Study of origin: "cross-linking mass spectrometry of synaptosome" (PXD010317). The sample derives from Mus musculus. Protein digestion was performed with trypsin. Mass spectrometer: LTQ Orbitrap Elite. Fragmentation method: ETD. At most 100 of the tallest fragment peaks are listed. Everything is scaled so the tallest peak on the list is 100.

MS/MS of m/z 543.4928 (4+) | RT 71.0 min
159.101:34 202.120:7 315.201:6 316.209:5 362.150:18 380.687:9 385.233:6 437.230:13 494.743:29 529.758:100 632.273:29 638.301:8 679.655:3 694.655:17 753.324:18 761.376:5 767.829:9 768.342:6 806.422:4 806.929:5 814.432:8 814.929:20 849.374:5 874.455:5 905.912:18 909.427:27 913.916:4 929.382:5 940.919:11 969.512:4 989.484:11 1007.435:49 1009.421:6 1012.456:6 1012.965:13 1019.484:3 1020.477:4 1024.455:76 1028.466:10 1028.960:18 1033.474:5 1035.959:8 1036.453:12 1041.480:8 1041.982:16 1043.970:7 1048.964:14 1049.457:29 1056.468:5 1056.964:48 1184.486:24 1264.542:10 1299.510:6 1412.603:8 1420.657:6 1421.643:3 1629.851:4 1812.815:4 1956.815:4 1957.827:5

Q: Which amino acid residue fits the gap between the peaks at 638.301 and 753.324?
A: Here the gap is 115.023, a match for aspartate (D) with its residue mass of 115.027.

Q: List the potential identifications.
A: SPC(+57.02)YIDRDC(+57.02)DLDVAC(+57.02)RR
Conf.: 0.99
Runners-up: none

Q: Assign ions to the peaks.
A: 1024.455 [c8] | 1007.435 [c16^2] | 159.101 [z1] | 494.743 [z8^2] | 632.273 [z10^2] | 909.427 [c7] | 1184.486 [c9] | 753.324 [c6] | 362.150 [c3] | 905.912 [z14^2] | 437.230 [z7^2] | 989.484 [z8+1] | 1264.542 [z10+1] | 380.687 [z6^2] | 767.829 [z12^2] | 638.301 [c5] | 1412.603 [c11] | 202.120 [c2] | 1299.510 [c10] | 315.201 [z2] | 874.455 [z7+1] | 849.374 [c14^2] | 761.376 [z6+1] | 316.209 [z2+1] | 929.382 [c15^2]

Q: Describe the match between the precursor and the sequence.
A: The theoretical m/z is 543.4911, which gives an error of +3.1 ppm.

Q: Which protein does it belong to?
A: Aldehyde dehydrogenase family 3 member A2 (Aldh3a2, P47740), residues 212 to 228 (not unique: other genes encoding it, 2).